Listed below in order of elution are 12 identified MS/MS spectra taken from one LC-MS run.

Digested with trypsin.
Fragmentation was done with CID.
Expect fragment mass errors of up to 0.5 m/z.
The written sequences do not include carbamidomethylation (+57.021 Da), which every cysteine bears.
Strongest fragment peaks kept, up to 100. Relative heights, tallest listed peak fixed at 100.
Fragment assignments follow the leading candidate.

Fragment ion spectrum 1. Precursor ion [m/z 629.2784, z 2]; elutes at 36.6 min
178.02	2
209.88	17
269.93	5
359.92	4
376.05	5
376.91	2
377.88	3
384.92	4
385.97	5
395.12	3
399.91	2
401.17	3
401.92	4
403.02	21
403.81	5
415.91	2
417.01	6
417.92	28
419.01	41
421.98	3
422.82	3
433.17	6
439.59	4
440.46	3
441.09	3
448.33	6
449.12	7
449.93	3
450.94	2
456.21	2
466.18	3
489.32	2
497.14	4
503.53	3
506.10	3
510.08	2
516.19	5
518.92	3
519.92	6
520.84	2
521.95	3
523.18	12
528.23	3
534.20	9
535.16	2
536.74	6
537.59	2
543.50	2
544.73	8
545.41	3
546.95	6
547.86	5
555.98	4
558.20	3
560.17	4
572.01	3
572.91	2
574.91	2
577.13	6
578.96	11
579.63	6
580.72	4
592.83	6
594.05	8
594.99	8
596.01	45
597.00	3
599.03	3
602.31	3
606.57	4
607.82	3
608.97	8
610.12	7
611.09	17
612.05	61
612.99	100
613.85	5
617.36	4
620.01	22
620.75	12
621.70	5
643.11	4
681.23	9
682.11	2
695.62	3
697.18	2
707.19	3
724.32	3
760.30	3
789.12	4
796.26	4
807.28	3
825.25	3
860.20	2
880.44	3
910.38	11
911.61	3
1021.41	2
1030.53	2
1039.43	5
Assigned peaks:
mz,ion
620.01,precursor-H2O++
910.38,y9
534.20,y6
681.23,y7
433.17,y5
577.13,b5
376.05,y4
1039.43,y10
516.19,y6-H2O
560.17,b5-NH3
796.26,y8
724.32,b6
825.25,b7
707.19,b6-NH3
807.28,b7-H2O
682.11,y7 isotope
1021.41,y10-H2O
535.16,y6 isotope
Leading candidate: FAENDFTGGGSR (probable)
Monoisotopic mass: 1256.5422 Da | Precursor mass error: +0.1 ppm | Matched intensity: 14% | Bond coverage: 7 of 11 | Precursor neutral mass: 1256.542 Da

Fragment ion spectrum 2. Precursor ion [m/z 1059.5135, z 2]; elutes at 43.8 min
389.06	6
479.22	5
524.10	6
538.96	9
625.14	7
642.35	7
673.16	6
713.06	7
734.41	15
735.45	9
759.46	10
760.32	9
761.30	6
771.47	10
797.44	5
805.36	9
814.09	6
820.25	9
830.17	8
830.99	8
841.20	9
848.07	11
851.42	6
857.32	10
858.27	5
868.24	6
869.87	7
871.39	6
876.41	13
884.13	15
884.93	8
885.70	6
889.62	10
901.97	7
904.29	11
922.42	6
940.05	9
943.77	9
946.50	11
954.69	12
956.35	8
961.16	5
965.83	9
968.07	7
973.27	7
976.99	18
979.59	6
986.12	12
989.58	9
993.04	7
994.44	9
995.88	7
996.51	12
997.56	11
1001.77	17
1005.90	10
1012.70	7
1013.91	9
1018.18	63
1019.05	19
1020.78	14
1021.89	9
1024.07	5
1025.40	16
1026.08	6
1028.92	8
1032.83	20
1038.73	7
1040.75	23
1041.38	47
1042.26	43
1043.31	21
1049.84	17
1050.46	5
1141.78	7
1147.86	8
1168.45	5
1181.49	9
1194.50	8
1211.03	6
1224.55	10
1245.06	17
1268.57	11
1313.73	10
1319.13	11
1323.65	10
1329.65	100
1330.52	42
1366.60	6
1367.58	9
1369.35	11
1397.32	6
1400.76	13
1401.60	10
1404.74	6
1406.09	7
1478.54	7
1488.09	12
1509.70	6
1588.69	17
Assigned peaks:
mz,ion
1329.65,y13
1330.52,y13 isotope
1588.69,y16
734.41,y6
1400.76,y14
876.41,y8
996.51,b11-H2O
946.50,y19++
1401.60,y14 isotope
771.47,b8-H2O
1313.73,b14
989.58,y9
735.45,y6 isotope
805.36,y7
Leading candidate: LLESSTSAPGADLAASNEQEK (secure)
Monoisotopic mass: 2117.0124 Da | Precursor mass error: +0.0 ppm | Matched intensity: 23% | Bond coverage: 8 of 20 | Precursor neutral mass: 2117.012 Da

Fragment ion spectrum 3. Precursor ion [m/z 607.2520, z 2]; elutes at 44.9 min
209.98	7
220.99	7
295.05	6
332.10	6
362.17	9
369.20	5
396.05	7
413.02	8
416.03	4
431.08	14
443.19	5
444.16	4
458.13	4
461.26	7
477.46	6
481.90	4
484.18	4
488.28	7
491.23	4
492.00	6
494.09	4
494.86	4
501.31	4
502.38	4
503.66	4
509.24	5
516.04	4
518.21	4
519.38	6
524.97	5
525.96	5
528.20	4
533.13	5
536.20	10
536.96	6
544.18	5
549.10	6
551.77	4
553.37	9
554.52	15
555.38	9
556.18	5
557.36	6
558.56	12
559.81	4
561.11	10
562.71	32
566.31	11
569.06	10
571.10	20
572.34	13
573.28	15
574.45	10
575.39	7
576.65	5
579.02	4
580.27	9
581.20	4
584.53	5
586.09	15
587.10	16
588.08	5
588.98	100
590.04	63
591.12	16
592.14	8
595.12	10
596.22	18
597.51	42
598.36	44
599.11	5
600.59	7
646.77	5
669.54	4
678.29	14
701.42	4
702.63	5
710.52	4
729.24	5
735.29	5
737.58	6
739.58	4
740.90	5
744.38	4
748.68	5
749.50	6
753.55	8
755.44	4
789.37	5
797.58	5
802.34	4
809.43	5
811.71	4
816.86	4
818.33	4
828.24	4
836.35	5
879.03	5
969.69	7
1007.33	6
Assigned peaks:
mz,ion
598.36,precursor-H2O++
678.29,b5
536.20,y7
461.26,y6-H2O
1007.33,b10
809.43,y9
735.29,b6
518.21,y7-H2O
Leading candidate: FCPCLGGSGATS (probable)
Monoisotopic mass: 1212.4903 Da | Precursor mass error: -0.7 ppm | Matched intensity: 10% | Bond coverage: 4 of 11 | Precursor neutral mass: 1212.489 Da

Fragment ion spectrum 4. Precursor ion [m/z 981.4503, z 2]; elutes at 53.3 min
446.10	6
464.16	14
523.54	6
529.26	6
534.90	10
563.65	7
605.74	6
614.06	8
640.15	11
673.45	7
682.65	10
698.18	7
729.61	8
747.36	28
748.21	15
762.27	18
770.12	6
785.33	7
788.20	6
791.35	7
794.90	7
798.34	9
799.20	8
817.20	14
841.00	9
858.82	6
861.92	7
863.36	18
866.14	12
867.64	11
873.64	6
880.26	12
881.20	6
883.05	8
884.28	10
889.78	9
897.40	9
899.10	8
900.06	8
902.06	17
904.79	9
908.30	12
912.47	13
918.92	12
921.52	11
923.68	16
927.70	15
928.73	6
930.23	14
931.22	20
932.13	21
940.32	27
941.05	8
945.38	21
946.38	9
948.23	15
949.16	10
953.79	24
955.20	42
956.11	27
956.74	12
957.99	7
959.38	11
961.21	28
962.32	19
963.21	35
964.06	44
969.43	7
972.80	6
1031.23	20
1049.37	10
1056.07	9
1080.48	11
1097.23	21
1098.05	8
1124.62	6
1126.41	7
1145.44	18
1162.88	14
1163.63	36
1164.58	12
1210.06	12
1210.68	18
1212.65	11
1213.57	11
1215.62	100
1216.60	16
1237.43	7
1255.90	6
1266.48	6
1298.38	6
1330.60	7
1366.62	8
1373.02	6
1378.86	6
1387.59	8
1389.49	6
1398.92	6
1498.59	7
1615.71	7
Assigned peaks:
mz,ion
1215.62,y12
747.36,b7
932.13,y18++
1145.44,b11
748.21,b7 isotope
959.38,b9
1387.59,y14
1615.71,b16
1330.60,y13
1498.59,b15-H2O
Leading candidate: VLACMGDPDADADNAVLSK (secure)
Monoisotopic mass: 1960.8870 Da | Precursor mass error: -0.5 ppm | Matched intensity: 17% | Bond coverage: 7 of 18 | Precursor neutral mass: 1960.886 Da

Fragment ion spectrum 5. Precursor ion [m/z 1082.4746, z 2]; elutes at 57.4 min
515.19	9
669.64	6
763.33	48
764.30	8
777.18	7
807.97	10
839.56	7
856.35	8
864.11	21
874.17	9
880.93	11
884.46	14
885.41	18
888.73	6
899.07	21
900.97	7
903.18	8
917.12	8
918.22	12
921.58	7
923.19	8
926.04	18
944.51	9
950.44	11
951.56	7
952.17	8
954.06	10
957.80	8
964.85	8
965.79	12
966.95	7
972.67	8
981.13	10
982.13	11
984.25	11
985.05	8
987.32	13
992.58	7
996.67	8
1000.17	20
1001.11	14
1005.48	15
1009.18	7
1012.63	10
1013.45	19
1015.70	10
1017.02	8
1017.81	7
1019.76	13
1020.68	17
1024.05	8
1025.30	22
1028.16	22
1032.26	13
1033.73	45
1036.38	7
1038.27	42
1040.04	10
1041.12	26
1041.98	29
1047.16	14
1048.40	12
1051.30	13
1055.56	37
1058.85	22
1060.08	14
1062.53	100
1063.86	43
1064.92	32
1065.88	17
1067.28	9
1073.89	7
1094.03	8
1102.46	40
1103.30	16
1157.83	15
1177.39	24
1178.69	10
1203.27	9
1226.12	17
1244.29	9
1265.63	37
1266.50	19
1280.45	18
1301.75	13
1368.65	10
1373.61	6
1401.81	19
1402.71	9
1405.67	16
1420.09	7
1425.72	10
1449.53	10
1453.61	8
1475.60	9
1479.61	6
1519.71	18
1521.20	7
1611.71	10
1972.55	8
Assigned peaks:
mz,ion
1062.53,y9
763.33,y6
1102.46,b11
1177.39,y10
1519.71,y13
1103.30,b11 isotope
1405.67,y12
987.32,b10
515.19,b6-NH3
764.30,y6 isotope
856.35,b9-H2O
1373.61,a14
Leading candidate: NGDGTSLNDLDPTTPDNFDR (secure)
Monoisotopic mass: 2162.9352 Da | Precursor mass error: -0.3 ppm | Matched intensity: 20% | Bond coverage: 5 of 19 | Precursor neutral mass: 2162.935 Da

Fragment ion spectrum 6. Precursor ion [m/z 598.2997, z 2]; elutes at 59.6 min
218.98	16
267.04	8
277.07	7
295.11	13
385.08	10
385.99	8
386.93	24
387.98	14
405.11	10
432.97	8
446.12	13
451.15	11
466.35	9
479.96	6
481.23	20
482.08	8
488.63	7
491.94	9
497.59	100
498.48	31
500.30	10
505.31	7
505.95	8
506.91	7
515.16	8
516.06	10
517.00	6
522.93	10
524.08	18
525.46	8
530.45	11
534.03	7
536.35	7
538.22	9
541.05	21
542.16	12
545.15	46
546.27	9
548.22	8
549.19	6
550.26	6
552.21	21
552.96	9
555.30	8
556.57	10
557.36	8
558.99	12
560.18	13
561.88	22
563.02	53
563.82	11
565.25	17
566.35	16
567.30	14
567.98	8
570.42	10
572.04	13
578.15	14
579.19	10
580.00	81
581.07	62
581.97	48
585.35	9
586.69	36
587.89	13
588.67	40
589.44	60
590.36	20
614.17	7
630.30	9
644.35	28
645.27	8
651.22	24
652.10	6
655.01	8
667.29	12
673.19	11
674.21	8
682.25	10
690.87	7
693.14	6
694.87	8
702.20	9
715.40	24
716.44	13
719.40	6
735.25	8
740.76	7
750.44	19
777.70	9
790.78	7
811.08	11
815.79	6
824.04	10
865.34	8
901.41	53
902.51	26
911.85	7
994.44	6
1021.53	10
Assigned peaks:
mz,ion
589.44,precursor-H2O++
901.41,y8
545.15,y5
644.35,y6
902.51,y8 isotope
651.22,b5
715.40,y7
552.21,b4
481.23,b3
750.44,b6
716.44,y7 isotope
446.12,y4
295.11,b2
1021.53,b9
546.27,y5 isotope
865.34,b7
482.08,b3 isotope
645.27,y6 isotope
267.04,a2
277.07,b2-H2O
652.10,b5 isotope
Leading candidate: YMWAVVDGVR (secure)
Monoisotopic mass: 1194.5856 Da | Precursor mass error: -0.6 ppm | Matched intensity: 27% | Bond coverage: 7 of 9 | Precursor neutral mass: 1194.585 Da

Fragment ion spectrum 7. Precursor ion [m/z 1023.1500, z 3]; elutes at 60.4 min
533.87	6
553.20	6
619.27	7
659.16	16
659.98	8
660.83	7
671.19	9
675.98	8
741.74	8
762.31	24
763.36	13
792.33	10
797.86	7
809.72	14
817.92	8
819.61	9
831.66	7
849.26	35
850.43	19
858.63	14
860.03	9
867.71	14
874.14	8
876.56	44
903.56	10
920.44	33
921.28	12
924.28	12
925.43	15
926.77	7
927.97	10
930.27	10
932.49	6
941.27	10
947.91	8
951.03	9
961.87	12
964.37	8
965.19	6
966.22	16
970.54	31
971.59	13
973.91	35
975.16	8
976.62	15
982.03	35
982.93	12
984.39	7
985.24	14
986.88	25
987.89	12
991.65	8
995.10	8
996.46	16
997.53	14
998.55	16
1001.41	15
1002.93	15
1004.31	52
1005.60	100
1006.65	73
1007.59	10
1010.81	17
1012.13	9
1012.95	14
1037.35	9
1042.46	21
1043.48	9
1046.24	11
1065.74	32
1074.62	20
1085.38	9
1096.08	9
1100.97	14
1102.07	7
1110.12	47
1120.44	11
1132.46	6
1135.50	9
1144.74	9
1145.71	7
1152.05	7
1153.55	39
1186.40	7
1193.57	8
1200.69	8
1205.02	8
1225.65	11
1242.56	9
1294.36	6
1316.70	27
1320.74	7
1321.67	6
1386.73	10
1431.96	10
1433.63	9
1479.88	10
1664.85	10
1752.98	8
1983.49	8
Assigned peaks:
mz,ion
1110.12,b22++
876.56,b17++
1153.55,b23++
982.03,y19++
849.26,y8
920.44,y9
1065.74,b21-H2O++
970.54,y28+++
1316.70,y13
762.31,y7
1074.62,b21++
850.43,y8 isotope
925.43,b18++
1001.41,y10-H2O
763.36,y7 isotope
924.28,y18++
921.28,y9 isotope
1225.65,y23++
1046.24,y20++
860.03,y17++
1144.74,b23-H2O++
1152.05,y22++
1132.46,y11
553.20,b11++
1294.36,b26-H2O++
Leading candidate: SAPYAGAFLVKDEEGTDPSIVASPDSSDNK (probable)
Monoisotopic mass: 3066.4306 Da | Precursor mass error: -0.8 ppm | Matched intensity: 35% | Bond coverage: 13 of 29 | Precursor neutral mass: 3066.428 Da

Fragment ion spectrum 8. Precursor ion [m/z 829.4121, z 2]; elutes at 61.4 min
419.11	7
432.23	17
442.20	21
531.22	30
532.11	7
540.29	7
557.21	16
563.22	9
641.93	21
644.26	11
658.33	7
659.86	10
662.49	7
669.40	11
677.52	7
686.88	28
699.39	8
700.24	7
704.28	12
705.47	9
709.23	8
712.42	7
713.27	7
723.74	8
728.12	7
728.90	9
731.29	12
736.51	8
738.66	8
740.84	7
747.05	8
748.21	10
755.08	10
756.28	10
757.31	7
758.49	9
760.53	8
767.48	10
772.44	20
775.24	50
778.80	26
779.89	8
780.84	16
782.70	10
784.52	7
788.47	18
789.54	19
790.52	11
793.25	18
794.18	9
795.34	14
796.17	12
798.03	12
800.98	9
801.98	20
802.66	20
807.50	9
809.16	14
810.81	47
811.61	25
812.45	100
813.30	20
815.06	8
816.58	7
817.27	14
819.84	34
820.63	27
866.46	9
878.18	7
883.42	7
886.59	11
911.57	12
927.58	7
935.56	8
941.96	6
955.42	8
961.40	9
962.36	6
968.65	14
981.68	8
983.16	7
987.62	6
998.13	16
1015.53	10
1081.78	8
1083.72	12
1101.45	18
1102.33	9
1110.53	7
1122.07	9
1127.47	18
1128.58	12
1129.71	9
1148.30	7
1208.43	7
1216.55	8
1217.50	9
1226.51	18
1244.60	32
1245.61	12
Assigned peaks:
mz,ion
775.24,y7
1244.60,y12
686.88,y13++
442.20,y4
1226.51,y12-H2O
1101.45,b11
557.21,y5
1245.61,y12 isotope
704.28,y6
1102.33,b11 isotope
800.98,y15++
961.40,y9
1216.55,b12
736.51,y14++
883.42,b9
962.36,y9 isotope
Leading candidate: GEVQGPESVAFDPLGR (secure)
Monoisotopic mass: 1656.8107 Da | Precursor mass error: -0.7 ppm | Matched intensity: 19% | Bond coverage: 9 of 15 | Precursor neutral mass: 1656.810 Da

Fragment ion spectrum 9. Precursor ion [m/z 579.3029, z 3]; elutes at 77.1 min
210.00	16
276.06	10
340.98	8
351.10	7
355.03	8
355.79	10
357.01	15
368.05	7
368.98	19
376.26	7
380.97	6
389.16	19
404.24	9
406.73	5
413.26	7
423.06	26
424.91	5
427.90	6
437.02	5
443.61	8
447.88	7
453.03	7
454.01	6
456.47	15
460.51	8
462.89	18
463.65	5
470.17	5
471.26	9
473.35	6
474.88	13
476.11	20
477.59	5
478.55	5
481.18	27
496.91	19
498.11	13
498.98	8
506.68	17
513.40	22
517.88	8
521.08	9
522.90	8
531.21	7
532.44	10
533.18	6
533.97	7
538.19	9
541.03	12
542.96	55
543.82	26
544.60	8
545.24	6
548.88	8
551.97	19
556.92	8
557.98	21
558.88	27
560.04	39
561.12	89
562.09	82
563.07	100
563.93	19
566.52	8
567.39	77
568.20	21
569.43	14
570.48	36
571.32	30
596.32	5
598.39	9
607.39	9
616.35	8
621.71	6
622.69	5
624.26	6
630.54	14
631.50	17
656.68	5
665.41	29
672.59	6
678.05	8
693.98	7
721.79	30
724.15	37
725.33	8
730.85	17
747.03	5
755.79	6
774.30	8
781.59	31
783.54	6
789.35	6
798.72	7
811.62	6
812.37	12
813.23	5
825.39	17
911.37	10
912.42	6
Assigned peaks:
mz,ion
561.12,y10++
724.15,y6
781.59,b14++
476.11,y4
389.16,y3
462.89,y8++
730.85,b13++ or y13++
825.39,y7
506.68,b9++
812.37,b7
276.06,y2
911.37,b8
725.33,y6 isotope
413.26,y7++
912.42,b8 isotope
813.23,b7 isotope
Leading candidate: EM(+15.99)PLEPVVTFTSLTR (secure)
Monoisotopic mass: 1734.8862 Da | Precursor mass error: +0.4 ppm | Matched intensity: 21% | Bond coverage: 8 of 14 | Precursor neutral mass: 1734.887 Da

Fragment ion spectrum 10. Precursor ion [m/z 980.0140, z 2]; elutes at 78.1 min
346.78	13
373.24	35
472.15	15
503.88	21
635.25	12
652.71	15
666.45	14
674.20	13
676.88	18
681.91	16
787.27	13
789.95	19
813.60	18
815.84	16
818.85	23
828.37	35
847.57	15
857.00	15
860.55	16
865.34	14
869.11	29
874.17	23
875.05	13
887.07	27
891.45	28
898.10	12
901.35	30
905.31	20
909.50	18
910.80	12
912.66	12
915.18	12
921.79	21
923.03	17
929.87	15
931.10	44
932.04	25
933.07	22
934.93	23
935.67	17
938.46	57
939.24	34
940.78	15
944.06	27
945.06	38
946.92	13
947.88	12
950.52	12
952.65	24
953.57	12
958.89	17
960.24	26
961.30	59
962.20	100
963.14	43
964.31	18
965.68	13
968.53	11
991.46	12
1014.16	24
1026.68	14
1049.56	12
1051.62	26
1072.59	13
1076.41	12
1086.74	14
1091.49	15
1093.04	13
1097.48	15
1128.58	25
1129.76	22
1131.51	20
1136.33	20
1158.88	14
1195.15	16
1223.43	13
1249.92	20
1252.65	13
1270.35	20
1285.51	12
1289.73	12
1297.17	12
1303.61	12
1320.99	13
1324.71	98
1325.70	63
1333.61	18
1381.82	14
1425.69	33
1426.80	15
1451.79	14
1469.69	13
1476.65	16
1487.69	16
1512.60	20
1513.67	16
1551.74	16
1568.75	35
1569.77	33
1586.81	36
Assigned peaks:
mz,ion
1324.71,y12
1325.70,y12 isotope
1586.81,b15
373.24,y3
828.37,y8
1568.75,b15-H2O
1425.69,y13
1569.77,b15-H2O isotope
1128.58,y10
1129.76,y10 isotope
1512.60,y14
1131.51,b10
1487.69,b14
1513.67,y14 isotope
1426.80,y13 isotope
472.15,y4
1469.69,b14-H2O
635.25,b6
Leading candidate: FDALSTPVNWGVSIVPEK (secure)
Monoisotopic mass: 1958.0149 Da | Precursor mass error: -0.8 ppm | Matched intensity: 25% | Bond coverage: 7 of 17 | Precursor neutral mass: 1958.013 Da

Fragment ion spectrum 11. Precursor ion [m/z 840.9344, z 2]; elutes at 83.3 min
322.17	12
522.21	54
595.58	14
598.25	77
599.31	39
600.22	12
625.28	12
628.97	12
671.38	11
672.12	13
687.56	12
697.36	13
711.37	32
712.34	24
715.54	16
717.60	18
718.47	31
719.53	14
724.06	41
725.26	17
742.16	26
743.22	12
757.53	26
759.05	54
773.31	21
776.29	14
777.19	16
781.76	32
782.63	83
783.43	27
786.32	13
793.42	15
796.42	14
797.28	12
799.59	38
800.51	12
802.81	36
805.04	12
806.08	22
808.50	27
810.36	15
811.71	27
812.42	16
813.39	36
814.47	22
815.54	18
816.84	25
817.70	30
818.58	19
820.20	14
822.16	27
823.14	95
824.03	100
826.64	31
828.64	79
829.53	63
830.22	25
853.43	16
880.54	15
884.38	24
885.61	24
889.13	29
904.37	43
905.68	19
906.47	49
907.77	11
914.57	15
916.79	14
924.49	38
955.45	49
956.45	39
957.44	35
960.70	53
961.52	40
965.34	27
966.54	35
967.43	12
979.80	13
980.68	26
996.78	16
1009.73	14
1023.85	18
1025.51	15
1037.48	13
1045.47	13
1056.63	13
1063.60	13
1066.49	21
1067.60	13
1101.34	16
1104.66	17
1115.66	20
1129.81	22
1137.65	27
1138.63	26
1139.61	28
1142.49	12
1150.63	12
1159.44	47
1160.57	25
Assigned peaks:
mz,ion
522.21,y4
1159.44,b12
966.54,y8
1160.57,b12 isotope
853.43,y7
810.36,b9-H2O
1037.48,y9
697.36,b8-H2O
967.43,y8 isotope
322.17,y2
Leading candidate: GAETAITAIEMASLFR (probable)
Monoisotopic mass: 1679.8553 Da | Precursor mass error: -0.6 ppm | Matched intensity: 9% | Bond coverage: 5 of 15 | Precursor neutral mass: 1679.854 Da

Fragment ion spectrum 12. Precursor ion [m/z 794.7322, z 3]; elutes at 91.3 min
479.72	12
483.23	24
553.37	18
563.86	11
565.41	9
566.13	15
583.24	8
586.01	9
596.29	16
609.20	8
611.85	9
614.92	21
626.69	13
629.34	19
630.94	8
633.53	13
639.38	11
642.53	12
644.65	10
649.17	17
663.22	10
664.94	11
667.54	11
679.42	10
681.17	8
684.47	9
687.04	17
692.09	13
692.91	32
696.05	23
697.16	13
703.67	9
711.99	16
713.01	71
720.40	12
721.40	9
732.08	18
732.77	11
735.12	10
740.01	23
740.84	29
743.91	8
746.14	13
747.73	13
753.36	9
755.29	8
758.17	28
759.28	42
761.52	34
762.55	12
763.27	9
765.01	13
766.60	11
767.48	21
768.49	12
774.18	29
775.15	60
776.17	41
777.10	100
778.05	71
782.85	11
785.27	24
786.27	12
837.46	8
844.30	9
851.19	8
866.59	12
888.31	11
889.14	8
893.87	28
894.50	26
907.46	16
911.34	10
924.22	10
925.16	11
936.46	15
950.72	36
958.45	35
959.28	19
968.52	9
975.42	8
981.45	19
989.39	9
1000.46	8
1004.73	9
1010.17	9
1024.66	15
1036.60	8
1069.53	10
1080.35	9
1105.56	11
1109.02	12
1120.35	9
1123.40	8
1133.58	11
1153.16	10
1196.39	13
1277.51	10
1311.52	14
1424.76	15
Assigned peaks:
mz,ion
713.01,b12++
958.45,y8
761.52,b13++
959.28,y8 isotope
649.17,y5
1024.66,b18++
1424.76,b12
566.13,b10++
639.38,b11++
1105.56,y9
1277.51,b11
Leading candidate: LSDKDIVEMVFFPVINEACR (probable)
Monoisotopic mass: 2381.1759 Da | Precursor mass error: -0.5 ppm | Matched intensity: 15% | Bond coverage: 6 of 19 | Precursor neutral mass: 2381.175 Da